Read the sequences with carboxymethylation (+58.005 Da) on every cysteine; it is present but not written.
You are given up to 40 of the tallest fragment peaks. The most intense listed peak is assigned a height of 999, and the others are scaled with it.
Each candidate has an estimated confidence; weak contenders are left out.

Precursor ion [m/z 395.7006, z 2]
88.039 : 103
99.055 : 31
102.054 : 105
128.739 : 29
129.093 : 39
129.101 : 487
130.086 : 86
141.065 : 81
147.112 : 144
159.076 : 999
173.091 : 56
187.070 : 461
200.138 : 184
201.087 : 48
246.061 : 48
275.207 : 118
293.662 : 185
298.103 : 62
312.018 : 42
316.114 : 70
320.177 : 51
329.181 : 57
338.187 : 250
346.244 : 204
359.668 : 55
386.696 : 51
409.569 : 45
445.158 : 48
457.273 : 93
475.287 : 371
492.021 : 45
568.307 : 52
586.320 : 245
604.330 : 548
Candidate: DAEEAKK
Probability: 0.99
Molecular formula: C32H55N9O14 | Calculated monoisotopic mass: 789.3868 Da | Explained intensity: 91% | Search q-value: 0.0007 | Protein match: Alpha-1-antiproteinase (SERPINA1, P34955) | Species: Bos taurus | Neutral mass: 789.387 Da | Stretches of unproven order: none
Fragment ions: 147.112 -> y1, 275.207 -> y2, 346.244 -> y3, 475.287 -> y4, 604.330 -> y5, 338.187 -> y6(2+), 187.070 -> b2, 316.114 -> b3, 445.158 -> b4, 129.101 -> y1-H2O, 130.086 -> y1-NH3, 457.273 -> y4-H2O, 586.320 -> y5-H2O, 293.662 -> y5-H2O(2+), 329.181 -> y6-H2O(2+), 298.103 -> b3-H2O, 88.039 -> a1, 159.076 -> a2, 386.696 -> precursor-H2O(2+), 173.091 -> int. AE-CO, 200.138 -> int. AK, 201.087 -> int. AE, 102.054 -> immonium E

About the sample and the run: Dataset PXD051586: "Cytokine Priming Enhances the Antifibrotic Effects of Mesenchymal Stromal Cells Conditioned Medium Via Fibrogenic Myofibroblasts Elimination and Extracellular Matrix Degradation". The analysed material came from Homo sapiens. The peptides result from digestion with trypsin. Analysis was carried out on Orbitrap Fusion.